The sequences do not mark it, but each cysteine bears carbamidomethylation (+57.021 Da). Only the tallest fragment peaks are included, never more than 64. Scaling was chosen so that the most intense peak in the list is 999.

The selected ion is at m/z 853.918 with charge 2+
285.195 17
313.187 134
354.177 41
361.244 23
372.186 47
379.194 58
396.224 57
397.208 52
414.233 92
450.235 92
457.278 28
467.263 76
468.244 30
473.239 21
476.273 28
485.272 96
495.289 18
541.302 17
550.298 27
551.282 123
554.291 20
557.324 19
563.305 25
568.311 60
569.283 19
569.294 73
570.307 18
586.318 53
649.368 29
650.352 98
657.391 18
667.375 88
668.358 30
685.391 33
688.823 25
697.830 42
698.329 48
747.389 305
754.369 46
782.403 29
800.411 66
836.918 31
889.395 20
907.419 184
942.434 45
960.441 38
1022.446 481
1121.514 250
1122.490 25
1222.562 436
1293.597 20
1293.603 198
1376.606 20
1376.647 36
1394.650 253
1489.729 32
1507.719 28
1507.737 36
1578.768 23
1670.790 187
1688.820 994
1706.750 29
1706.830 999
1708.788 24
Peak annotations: 361.244 y3+ +ITK; 476.273 y4+ +D; 563.305 y5+ +S; 747.389 y7+ +PS; 907.419 y8+ +C; 1022.446 y9+ +D; 1121.514 y10+ +V; 1222.562 y11+ +T; 1293.597 y12+ +A; 1394.650 y13+ +T; 697.830 y13++; 1507.737 y14+ +I; 754.369 y14++; 1578.768 y15+ +A; 313.187 b3+ +QAI; 414.233 b4+ +T; 485.272 b5+ +A; 586.318 b6+ +T; 685.391 b7+ +V; 800.411 b8+ +D; 960.441 b9+ +C; 1376.647 y13-H2O+; 688.823 y13-H2O++; 1489.729 y14-H2O+; 396.224 b4-H2O+; 397.208 b4-NH3+; 467.263 b5-H2O+; 468.244 b5-NH3+; 568.311 b6-H2O+; 569.294 b6-NH3+; 667.375 b7-H2O+; 668.358 b7-NH3+; 782.403 b8-H2O+; 942.434 b9-H2O+; 285.195 a3+; 457.278 a5+; 657.391 a7+; 1706.830 p+; 698.329 y13++ M+1
Call: QAITATVDCPSSDITK (confidence 99%)
Mods: only the fixed ones; Share of listed intensity explained: 67%; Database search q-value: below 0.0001; Measured neutral mass: 1705.821 Da; Residues the ladder does not order: P10-S11, I14-K16

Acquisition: In terms of species, the sample is from Chryseobacterium nematophagum. Recorded for this sample: material: culture supernatant (secreted proteins); genotype: wild type; time: overnight culture; extract: TCA precipitation. Digested with trypsin. The instrument in this experiment was timsTOF HT.